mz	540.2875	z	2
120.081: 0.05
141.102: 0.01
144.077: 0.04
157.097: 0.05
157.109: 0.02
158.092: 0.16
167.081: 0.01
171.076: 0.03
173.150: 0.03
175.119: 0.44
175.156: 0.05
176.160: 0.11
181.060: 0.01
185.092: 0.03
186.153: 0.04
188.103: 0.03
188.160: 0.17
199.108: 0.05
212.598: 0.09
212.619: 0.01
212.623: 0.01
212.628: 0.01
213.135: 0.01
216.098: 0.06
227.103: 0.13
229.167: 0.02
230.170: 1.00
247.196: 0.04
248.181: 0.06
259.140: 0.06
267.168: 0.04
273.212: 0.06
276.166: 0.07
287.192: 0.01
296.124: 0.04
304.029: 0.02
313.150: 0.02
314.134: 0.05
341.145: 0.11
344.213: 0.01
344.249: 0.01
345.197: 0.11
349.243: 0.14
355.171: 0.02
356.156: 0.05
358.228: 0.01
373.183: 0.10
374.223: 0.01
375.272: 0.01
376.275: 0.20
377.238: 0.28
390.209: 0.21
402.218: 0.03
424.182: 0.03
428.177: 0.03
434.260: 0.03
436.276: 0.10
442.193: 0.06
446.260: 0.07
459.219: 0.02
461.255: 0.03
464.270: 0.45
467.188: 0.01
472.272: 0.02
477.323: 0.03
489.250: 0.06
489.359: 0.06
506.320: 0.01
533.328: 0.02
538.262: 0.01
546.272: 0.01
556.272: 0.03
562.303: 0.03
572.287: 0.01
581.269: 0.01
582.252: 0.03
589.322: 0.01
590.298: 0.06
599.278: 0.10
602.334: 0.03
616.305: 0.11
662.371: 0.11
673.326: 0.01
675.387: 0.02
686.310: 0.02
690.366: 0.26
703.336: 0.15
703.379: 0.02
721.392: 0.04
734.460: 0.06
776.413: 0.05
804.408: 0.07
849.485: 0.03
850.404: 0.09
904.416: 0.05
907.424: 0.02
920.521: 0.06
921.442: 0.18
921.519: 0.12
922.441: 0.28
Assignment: (+229.16)-FSPENTR
Confidence: firm
Modifications: a TMT 6/10/11-plex tag on the N-terminus | Formula: C44[13C]4H75N12[15N]O15 | Monoisotopic mass: 1078.5610 Da | Mass error: -0.5 ppm | Measured neutral mass: 1078.560 Da | Stretches of unproven order: P3-E4
Fragment assignments: [(175.12, "y1"), (276.17, "y2"), (390.21, "y3"), (616.31, "y5"), (703.34, "y6"), (377.24, "b1"), (464.27, "b2"), (690.37, "b4"), (804.41, "b5"), (157.11, "y1-H2O"), (158.09, "y1-NH3"), (259.14, "y2-NH3"), (373.18, "y3-NH3"), (599.28, "y5-NH3"), (686.31, "y6-NH3"), (446.26, "b2-H2O"), (349.24, "a1"), (436.28, "a2"), (533.33, "a3"), (662.37, "a4"), (776.41, "a5"), (296.12, "int(SPE-H2O)"), (314.13, "int(SPE)"), (341.15, "int(PEN)"), (428.18, "int(SPEN)"), (442.19, "int(PENT)"), (120.08, "imm(F)"), (230.17, "whole tag")]

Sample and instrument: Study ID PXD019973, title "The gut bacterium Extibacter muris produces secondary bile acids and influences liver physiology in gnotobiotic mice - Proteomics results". Sample source (organism): Mus musculus. The sample: material: liver. Digestion of the proteins employed trypsin. Instrument: Q Exactive HF.